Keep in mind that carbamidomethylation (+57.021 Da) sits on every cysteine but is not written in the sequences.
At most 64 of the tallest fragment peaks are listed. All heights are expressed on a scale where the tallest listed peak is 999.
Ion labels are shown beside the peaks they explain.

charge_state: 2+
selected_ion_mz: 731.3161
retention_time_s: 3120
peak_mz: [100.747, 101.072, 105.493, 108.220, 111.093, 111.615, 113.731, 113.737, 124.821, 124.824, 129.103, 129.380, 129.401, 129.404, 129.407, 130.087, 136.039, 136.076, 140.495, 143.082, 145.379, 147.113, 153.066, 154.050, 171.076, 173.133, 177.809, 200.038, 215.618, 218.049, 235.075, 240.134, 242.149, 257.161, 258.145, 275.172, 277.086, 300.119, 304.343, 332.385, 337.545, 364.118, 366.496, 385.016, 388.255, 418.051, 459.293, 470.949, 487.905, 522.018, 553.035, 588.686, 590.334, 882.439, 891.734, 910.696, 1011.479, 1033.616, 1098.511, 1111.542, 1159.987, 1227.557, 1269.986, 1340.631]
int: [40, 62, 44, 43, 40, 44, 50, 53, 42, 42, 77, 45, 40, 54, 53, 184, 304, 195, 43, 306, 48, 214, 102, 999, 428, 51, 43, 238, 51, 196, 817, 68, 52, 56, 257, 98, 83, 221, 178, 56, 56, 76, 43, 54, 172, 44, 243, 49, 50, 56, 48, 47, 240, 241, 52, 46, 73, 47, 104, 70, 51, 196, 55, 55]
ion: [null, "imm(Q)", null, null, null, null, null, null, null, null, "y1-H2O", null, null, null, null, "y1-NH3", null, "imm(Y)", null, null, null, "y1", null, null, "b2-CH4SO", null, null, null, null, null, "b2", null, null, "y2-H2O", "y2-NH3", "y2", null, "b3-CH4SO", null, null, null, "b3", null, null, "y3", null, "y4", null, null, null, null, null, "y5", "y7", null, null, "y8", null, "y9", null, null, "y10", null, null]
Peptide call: SM[+15.9949]ESEYEMALQK
Probability: 0.99
Mods: oxidation on M2
Monoisotopic mass: 1460.6163 Da
Share of listed intensity explained: 48%
Cleavages seen: 9 of 11
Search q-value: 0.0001
Residues the ladder does not order: S1-M2, Y6-E7

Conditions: Protease: trypsin. What were the spectra measured on? Q Exactive.